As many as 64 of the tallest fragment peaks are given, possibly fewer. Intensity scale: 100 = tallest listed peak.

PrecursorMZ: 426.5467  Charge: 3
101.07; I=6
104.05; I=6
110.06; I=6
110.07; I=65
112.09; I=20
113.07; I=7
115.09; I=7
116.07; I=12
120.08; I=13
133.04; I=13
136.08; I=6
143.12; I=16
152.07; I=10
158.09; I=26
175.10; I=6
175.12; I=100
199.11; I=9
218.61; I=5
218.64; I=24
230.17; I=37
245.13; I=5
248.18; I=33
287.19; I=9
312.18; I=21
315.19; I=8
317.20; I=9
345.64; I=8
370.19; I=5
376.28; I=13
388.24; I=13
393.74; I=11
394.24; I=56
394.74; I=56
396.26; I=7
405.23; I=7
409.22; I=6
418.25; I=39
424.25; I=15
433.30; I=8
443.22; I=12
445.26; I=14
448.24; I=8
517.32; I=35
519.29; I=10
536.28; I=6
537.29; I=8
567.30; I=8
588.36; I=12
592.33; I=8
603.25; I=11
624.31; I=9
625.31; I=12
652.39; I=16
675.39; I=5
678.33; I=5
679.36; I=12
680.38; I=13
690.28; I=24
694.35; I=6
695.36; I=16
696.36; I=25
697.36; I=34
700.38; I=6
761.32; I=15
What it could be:
* [+229.1629]-STVASC[+57.0215]MHR (0.90)
Mods: a TMT 6/10/11-plex tag on the N-terminus and carbamidomethylation on C6
Calculated monoisotopic mass: 1276.6219 Da
Precursor mass error: -2.8 ppm
Matched intensity: 43%
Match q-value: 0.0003
Residues whose order the peaks leave open: none
Fragment ions: y1 (175.12) | imm H (110.07) | b2 (418.25) | tag ion (230.17) | b3 (517.32) | y1-17 (158.09) | y5 (690.28) | y2 (312.18) | imm R-17 (112.09) | y6 (761.32) | imm C(cam) (133.04) | b4 (588.36) | y3 (443.22) | y4 (603.25) | b1 (317.20) | y5^2 (345.64) | imm M (104.05) | b5 (675.39)

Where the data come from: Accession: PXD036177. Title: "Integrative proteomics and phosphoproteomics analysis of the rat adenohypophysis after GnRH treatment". The material is from Rattus norvegicus. Experimental condition: material: adenohypophysis; multiplexed conditions: negative control and GnRH (gonadorelin) treated. Peptides were generated by digestion with trypsin. How were the spectra acquired? On Q Exactive HF, using HCD.